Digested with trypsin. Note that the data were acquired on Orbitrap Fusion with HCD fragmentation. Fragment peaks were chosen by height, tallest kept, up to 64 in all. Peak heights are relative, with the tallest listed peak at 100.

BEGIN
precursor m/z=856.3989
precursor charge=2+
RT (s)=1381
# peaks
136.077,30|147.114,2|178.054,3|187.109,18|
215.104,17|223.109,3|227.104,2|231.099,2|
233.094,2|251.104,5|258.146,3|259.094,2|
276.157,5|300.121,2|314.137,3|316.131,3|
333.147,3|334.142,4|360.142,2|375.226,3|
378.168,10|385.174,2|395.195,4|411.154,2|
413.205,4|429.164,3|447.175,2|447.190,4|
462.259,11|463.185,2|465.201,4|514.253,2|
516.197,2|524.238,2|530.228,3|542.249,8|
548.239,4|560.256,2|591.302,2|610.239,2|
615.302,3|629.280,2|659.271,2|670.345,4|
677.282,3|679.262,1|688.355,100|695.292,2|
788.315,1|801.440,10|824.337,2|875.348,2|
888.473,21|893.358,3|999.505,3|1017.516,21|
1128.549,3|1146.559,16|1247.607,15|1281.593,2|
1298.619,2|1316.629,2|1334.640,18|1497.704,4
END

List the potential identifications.
DVYSTEESIPESVEK (0.99)

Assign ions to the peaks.
688.36: y6 | 136.08: immonium Y | 888.47: y8 | 1017.52: y9 | 187.11: a2 | 1334.64: y12 | 215.10: b2 | 1146.56: y10 | 1247.61: y11 | 462.26: y4 | 378.17: b3 | 801.44: y7 | 542.25: PESVE internal | 251.10: YS internal | 276.16: y2 | 548.24: b5-H2O | 413.21: PESV internal | 670.35: y6-H2O | 447.19: b4-H2O | 465.20: b4 | 1497.70: y13 | 893.36: b8-H2O | 314.14: PES internal | 999.51: y9-H2O | 677.28: b6-H2O | 258.15: y2-H2O | 1128.55: y10-H2O | 615.30: y11-H2O²⁺ | 375.23: y3 | 223.11: YS-CO internal | 447.18: STEE internal | 231.10: TE internal | 360.14: TEE internal | 227.10: PE internal | 1316.63: y12-H2O | 591.30: y5 | 147.11: y1 | 695.29: b6 | 259.09: EE internal | 233.09: YS-H2O internal | 824.34: b7